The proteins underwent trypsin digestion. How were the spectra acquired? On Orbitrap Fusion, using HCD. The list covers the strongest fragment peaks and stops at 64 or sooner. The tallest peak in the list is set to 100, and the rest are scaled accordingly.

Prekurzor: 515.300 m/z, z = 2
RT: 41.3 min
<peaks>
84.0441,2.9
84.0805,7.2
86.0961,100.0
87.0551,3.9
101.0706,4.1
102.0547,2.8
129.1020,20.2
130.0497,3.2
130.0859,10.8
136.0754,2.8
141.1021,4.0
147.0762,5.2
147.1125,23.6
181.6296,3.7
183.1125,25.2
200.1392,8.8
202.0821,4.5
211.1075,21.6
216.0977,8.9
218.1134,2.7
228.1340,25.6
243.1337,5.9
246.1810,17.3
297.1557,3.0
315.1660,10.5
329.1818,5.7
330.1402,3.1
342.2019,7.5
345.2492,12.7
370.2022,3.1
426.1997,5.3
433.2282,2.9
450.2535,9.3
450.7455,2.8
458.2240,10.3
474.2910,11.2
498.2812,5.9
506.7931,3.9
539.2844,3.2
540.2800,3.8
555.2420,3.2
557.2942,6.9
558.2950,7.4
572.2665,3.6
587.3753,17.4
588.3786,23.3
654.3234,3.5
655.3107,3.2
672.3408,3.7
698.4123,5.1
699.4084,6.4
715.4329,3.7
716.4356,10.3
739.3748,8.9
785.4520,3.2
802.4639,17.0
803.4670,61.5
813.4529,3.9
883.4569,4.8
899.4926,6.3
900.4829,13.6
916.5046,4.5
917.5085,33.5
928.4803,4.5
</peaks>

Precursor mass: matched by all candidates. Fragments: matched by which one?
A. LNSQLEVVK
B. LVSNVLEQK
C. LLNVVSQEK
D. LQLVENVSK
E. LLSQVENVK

Best fit: A
Matched b and y ions by option: 10 for A, 2 for B, 2 for C, 2 for D and 3 for E.

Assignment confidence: very strong, 99%
Peak labels: 147.1125 = y1, 246.1810 = y2, 345.2492 = y3, 474.2910 = y4, 587.3753 = y5, 715.4329 = y6, 802.4639 = y7, 916.5046 = y8, 228.1340 = b2, 315.1660 = b3, 129.1020 = y1-H2O, 130.0859 = y1-NH3, 698.4123 = y6-NH3, 211.1075 = b2-NH3, 297.1557 = b3-H2O, 426.1997 = b4-NH3, 539.2844 = b5-NH3, 200.1392 = a2, 202.0821 = int NS, 216.0977 = int SQ, 243.1337 = int LE, 329.1818 = int SQL, 330.1402 = int NSQ, 342.2019 = int LEV, 458.2240 = int SQLE, 84.0441 = immonium E-H2O, 84.0805 = immonium K-NH3, 86.0961 = immonium L/I, 87.0551 = immonium N, 101.0706 = immonium Q, 102.0547 = immonium E